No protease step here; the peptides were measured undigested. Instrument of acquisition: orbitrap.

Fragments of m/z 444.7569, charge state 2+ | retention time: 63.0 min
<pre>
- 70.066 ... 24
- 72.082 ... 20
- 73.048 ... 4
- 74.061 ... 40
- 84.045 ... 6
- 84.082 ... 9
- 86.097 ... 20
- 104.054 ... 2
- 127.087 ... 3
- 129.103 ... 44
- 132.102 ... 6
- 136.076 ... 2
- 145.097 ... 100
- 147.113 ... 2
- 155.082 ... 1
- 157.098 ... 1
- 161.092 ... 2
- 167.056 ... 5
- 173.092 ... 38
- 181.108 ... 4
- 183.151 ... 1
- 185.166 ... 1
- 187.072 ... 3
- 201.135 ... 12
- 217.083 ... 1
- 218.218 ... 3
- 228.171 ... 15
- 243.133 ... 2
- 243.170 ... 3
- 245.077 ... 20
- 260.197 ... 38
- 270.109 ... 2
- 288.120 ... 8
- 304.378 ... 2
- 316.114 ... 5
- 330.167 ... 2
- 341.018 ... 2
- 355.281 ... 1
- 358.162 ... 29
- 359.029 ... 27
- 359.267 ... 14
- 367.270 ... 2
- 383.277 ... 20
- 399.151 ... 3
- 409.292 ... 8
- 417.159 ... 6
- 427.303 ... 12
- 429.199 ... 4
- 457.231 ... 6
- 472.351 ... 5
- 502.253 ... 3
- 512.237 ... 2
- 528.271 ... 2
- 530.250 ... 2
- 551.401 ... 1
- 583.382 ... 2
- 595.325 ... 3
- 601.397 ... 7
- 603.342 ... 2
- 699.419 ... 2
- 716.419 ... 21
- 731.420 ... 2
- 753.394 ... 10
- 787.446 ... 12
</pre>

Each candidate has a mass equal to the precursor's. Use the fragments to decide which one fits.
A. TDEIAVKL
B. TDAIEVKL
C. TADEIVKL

The answer is C.

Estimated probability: 0.99
Fragment assignments:
72.08 → imm. V
74.06 → a1
84.05 → imm. E-H2O
84.08 → imm. K-NH3
86.10 → imm. L/I
132.10 → y1
145.10 → a2
155.08 → b2-H2O
173.09 → b2
187.07 → internal AD
217.08 → internal DE-CO
228.17 → internal VK
243.13 → internal EI
243.17 → y2-NH3
245.08 → internal DE
260.20 → y2
270.11 → b3-H2O
288.12 → b3
316.11 → internal ADE
358.16 → internal DEI
359.27 → y3
399.15 → b4-H2O
417.16 → b4
429.20 → internal ADEI
457.23 → internal DEIV
472.35 → y4
502.25 → a5
512.24 → b5-H2O
530.25 → b5
583.38 → y5-H2O
601.40 → y5
716.42 → y6
787.45 → y7